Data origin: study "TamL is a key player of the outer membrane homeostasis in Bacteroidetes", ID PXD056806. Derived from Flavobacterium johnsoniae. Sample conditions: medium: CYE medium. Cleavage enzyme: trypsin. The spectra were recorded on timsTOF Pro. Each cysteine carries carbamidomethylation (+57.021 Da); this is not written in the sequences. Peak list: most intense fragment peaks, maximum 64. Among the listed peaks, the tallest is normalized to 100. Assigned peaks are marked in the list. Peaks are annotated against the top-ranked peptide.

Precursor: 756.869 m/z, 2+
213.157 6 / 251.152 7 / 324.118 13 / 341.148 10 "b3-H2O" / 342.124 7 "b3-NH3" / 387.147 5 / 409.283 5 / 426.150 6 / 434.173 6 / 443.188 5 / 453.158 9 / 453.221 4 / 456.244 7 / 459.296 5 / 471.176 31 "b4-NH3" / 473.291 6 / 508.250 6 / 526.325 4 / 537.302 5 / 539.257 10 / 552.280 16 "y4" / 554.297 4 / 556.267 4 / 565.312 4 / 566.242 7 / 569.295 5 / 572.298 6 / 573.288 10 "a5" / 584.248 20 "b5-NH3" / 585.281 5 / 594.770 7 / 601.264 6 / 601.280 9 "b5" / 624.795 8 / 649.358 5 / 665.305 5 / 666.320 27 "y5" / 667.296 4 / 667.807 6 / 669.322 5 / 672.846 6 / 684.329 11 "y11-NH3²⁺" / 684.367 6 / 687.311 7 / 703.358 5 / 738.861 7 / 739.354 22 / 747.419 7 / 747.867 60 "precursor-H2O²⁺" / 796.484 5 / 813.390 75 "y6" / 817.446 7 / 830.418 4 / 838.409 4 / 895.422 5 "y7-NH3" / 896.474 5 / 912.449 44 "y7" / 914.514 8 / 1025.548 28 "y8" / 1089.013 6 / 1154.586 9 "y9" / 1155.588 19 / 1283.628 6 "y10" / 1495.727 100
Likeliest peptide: QTEELVFNTFER
Match confidence: 0.99
Modified residues: none
Calculated mass: 1511.7256 Da
Matched intensity: 47%
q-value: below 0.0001
Residues whose order the peaks leave open: Q1-T2, T9-R12